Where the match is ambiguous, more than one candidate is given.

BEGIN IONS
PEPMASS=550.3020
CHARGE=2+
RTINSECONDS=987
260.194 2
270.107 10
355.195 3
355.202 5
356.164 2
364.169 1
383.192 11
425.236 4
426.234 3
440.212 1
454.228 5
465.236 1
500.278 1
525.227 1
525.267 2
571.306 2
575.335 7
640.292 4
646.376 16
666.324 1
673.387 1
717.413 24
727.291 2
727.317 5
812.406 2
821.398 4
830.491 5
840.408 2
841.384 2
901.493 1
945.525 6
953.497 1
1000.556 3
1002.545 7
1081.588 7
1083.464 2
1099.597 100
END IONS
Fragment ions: 260.194 = y2, 270.107 = b3, 355.195 = a4, 383.192 = b4, 426.234 = a5, 454.228 = b5, 525.267 = b6, 575.335 = y5, 640.292 = b7, 646.376 = y6, 717.413 = y7, 727.317 = b8, 830.491 = y8, 840.408 = b9, 945.525 = y9, 953.497 = b10, 1002.545 = y10, 1099.597 = precursor
Best hit: PGDLAADSILK
Certainty: 99%
Monoisotopic mass: 1098.5921 Da; Share of listed intensity explained: 83%; Bond coverage: 10 of 10; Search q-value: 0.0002; Peptide ends: one end was not made by the enzyme

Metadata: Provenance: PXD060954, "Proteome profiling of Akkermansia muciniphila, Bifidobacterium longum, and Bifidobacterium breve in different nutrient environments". The sample analysed here came from Akkermansia muciniphila ATCC BAA-835. Experimental condition: strain: ATCC BAA-835; treatment: monoculture; medium: BHI base medium; material: cell pellet; time: 24 h. The enzyme used for digestion was trypsin. Acquisition instrument: timsTOF Pro.